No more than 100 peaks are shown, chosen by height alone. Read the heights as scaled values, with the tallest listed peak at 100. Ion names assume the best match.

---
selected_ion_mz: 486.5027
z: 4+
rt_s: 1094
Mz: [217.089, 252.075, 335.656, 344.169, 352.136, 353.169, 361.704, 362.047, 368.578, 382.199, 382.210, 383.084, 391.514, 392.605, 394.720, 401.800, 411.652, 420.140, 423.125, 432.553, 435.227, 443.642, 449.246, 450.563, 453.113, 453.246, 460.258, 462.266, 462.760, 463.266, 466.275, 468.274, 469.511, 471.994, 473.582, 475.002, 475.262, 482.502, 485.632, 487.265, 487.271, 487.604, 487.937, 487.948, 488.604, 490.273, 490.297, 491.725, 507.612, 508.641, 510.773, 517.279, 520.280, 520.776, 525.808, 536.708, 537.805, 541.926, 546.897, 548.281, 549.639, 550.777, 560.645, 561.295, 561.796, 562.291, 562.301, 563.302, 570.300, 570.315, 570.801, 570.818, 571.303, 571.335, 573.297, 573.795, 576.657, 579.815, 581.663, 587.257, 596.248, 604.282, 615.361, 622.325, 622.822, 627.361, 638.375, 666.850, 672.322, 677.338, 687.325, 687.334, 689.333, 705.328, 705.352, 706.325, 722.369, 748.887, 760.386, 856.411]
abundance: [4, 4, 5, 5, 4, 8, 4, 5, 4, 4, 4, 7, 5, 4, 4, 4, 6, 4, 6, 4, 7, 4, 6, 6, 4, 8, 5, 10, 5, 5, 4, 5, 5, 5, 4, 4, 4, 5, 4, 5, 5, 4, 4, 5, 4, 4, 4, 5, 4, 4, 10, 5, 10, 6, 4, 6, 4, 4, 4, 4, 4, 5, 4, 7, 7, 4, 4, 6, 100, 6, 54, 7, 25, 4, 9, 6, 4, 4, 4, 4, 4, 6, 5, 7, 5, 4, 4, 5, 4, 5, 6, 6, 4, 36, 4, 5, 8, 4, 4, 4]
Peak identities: y3 = 468.274; y8++ = 462.266; y10++ = 570.300; b5 = 604.282; b6 = 705.328; b6++ = 353.169; y6-NH3 = 722.369; y9-H2O++ = 510.773; y10-H2O++ = 561.295; y10-NH3++ = 561.796; b5-NH3 = 587.257; b6-H2O = 687.325; b6-H2O++ = 344.169; b13-NH3++ = 672.322; a6 = 677.338; y10-NH3++ isotope = 562.301; y10++ isotope = 570.801; y10++ 2nd isotope = 571.303; b6 isotope = 706.325
Candidates, best first:
1) ERGFNTVTDAIGVDHRR (highly likely, 90%)
Mods: none | Theoretical neutral mass: 1941.9769 Da | Precursor mass error: +2.5 ppm | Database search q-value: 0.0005 | Source protein: Dihydroorotate dehydrogenase (quinone), mitochondrial (Dhodh, O35435) | Protein positions: 379-395 | Organism: Mus musculus

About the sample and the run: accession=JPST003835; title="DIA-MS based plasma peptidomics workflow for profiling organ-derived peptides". The sample was sourced from Mus musculus. Sample preparation did not include digestion with a protease. Run on timsTOF HT.